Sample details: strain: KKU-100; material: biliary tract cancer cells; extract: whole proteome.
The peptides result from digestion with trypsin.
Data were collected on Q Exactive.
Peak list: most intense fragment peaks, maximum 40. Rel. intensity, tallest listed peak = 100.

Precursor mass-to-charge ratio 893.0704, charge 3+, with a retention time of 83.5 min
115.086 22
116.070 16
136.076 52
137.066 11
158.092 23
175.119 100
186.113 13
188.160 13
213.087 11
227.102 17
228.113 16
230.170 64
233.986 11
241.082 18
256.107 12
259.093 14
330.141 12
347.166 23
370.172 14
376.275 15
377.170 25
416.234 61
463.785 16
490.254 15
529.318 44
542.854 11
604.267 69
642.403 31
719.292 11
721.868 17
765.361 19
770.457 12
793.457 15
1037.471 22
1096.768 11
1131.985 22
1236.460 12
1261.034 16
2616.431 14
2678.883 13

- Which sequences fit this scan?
  (tmt)-ADLLQREEEEEEEEDQEGDR (0.99)

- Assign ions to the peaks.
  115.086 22 unassigned
116.070 16 unassigned
136.076 52 unassigned
137.066 11 y2-NH3 2+
158.092 23 y1-NH3
175.119 100 y1
186.113 13 unassigned
188.160 13 unassigned
213.087 11 unassigned
227.102 17 unassigned
228.113 16 unassigned
230.170 64 cleaved tag
233.986 11 unassigned
241.082 18 internal EE-H2O
256.107 12 unassigned
259.093 14 internal EE
330.141 12 y3-NH3
347.166 23 y3
370.172 14 unassigned
376.275 15 unassigned
377.170 25 unassigned
416.234 61 b2
463.785 16 b6 2+
490.254 15 unassigned
529.318 44 b3
542.854 11 unassigned
604.267 69 y5
642.403 31 b4
719.292 11 y6
721.868 17 b10 2+
765.361 19 unassigned
770.457 12 b5
793.457 15 unassigned
1037.471 22 b15 2+
1096.768 11 unassigned
1131.985 22 unassigned
1236.460 12 unassigned
1261.034 16 unassigned
2616.431 14 unassigned
2678.883 13 unassigned

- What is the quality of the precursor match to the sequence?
  Theoretical m/z 893.0685; mass error +2.1 ppm.

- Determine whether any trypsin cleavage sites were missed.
  1, after R6.

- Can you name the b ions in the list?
  b2, b3, b4, b5, b6, b10 and b15.